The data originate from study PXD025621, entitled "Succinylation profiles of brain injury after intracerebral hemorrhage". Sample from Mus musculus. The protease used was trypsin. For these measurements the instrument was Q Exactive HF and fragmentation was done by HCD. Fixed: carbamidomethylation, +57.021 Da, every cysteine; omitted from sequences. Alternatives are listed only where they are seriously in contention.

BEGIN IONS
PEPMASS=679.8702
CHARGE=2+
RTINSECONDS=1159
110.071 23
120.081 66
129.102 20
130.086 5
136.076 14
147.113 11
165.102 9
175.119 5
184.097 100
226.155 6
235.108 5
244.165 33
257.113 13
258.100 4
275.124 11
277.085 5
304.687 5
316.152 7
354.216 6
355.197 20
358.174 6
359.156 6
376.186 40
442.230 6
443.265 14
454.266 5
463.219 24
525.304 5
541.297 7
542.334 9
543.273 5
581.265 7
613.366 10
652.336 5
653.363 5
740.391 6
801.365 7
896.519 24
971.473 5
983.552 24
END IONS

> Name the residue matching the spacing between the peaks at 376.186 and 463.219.
Measured gap 87.033 versus residue mass 87.032: a match to serine (S).

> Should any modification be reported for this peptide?
Yes, as follows: succinylation on K2.

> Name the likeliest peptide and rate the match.
1) FK(succ)SPSVAVAQPK, very high

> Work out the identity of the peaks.
* 147.113 = y1
* 244.165 = y2
* 443.265 = y4
* 542.334 = y5
* 613.366 = y6
* 896.519 = y9
* 983.552 = y10
* 376.186 = b2
* 463.219 = b3
* 129.102 = y1-H2O
* 130.086 = y1-NH3
* 226.155 = y2-H2O
* 354.216 = y3-H2O
* 355.197 = y3-NH3
* 525.304 = y5-NH3
* 358.174 = b2-H2O
* 359.156 = b2-NH3
* 316.152 = int(K(succ)S)
* 454.266 = int(PSVAV)
* 120.081 = imm(F)